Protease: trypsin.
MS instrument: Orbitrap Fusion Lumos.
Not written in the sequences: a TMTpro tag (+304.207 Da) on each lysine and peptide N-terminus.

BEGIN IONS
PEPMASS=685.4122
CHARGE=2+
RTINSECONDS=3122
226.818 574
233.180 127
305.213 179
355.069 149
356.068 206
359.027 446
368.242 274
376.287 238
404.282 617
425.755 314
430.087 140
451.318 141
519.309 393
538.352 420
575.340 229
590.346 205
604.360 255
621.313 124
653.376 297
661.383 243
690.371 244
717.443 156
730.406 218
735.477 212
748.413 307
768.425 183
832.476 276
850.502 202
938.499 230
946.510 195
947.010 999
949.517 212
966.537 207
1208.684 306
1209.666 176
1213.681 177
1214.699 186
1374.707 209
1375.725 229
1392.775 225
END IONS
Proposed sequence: VAELN(deam)SK (99%)
Precursor error: -0.8 ppm
Matched intensity: 28%
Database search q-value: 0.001
Protein match: Fimbrial assembly membrane protein (pilN, Q6MPI9)
Position in protein: 65-71
Protein's organism: Bdellovibrio bacteriovorus
Order not shown by the fragments: A2-E3
Peak annotations:
ion	m/z
cleaved tag	305.213
a1	376.287
b1	404.282
y1	451.318
y2	538.352
b3	604.360
y3	653.376
b4	717.443
b5	832.476
y6-NH3	949.517
y6	966.537